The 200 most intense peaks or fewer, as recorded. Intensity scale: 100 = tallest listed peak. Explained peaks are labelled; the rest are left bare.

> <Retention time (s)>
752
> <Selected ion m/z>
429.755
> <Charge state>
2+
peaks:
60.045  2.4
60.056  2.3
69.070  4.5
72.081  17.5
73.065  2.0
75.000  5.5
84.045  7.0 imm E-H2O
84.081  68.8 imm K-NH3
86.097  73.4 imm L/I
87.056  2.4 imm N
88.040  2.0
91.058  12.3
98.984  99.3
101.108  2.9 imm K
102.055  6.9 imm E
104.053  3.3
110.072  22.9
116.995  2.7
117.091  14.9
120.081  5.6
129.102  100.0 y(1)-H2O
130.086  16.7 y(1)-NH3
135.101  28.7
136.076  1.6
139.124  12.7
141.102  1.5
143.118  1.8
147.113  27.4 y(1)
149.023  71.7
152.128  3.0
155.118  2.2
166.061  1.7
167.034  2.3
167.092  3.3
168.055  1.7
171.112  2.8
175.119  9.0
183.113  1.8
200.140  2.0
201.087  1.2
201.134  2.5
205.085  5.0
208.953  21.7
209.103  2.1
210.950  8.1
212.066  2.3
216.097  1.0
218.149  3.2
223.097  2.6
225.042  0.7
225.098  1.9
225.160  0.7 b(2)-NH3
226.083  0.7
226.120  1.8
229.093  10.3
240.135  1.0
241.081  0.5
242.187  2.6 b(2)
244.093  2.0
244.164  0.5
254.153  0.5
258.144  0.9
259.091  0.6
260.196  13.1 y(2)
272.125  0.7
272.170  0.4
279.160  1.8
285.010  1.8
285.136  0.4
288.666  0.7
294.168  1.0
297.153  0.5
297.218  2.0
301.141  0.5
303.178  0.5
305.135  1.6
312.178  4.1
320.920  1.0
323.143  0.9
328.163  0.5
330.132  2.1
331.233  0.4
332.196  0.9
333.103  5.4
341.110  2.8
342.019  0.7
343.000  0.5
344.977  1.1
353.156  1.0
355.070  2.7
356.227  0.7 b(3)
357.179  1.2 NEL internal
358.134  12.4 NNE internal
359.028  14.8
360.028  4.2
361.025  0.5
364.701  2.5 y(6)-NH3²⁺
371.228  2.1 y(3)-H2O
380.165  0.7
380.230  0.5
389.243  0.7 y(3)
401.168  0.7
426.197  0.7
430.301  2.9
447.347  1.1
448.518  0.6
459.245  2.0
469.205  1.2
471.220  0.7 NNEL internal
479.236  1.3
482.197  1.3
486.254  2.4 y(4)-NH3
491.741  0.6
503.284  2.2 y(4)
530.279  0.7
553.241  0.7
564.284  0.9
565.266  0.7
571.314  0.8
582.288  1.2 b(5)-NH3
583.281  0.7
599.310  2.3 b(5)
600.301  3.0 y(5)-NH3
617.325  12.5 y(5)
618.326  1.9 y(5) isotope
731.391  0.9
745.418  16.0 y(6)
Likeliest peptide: IKNNELK, 0.99
Formula: C37H67N11O12; Calculated monoisotopic mass: 857.4971 Da; Share of listed intensity explained: 44%; Residues the ladder does not order: none

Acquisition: Sample source (organism): Schistosoma mansoni. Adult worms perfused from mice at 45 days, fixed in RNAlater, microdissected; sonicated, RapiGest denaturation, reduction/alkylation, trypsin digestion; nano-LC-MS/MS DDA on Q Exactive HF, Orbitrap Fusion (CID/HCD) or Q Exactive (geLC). The sample: material: male head; time: adult, 45 days after mouse infection; sex: male. Digest: trypsin.